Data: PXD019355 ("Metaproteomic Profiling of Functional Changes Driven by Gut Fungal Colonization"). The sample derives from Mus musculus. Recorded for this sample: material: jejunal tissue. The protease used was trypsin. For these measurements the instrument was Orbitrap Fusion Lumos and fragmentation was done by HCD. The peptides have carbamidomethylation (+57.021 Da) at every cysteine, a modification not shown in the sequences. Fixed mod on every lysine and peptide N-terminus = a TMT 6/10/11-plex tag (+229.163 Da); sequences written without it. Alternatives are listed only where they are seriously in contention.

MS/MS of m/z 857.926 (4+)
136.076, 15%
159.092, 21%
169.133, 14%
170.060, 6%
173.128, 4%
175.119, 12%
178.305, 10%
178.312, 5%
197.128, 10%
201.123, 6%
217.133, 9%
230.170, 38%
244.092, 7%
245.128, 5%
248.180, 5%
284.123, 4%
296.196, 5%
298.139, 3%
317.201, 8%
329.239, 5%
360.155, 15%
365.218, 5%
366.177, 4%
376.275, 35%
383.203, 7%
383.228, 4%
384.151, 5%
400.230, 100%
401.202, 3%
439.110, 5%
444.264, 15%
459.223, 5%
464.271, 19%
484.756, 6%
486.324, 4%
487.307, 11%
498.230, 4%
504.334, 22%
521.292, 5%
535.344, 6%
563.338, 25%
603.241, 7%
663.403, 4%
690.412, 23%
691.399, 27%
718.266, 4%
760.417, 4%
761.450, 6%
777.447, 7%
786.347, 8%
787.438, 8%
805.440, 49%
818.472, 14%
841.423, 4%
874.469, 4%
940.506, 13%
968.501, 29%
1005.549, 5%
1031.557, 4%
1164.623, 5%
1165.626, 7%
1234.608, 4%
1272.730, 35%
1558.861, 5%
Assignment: SFVQNYPVVSIEDPFDQDDWGAWQK
Match confidence: high, 99%
Close rivals: nothing close
Modifications: only the fixed ones; Chemical formula: C153[13C]8H228N34[15N]2O47; Calculated monoisotopic mass: 3427.6767 Da; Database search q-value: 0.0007
Interpreted peaks: 136.076 Y immonium; 159.092 W immonium; 169.133 int PV-CO; 173.128 int SI-CO; 197.128 int PV; 201.123 int SI; 217.133 int PF-CO; 230.170 intact tag; 244.092 int DQ; 245.128 int PF; 296.196 int PVV; 317.201 b1; 360.155 int DPF; 376.275 y1; 383.228 int PVVS; 464.271 b2; 486.324 y2-H2O; 487.307 y2-NH3; 504.334 y2; 535.344 a3; 563.338 b3; 603.241 int PFDQD; 663.403 a4; 690.412 y3; 691.399 b4; 718.266 int PFDQDD; 761.450 y4; 777.447 a5; 805.440 b5; 818.472 y5; 940.506 a6; 968.501 b6; 1164.623 b8; 1234.608 y8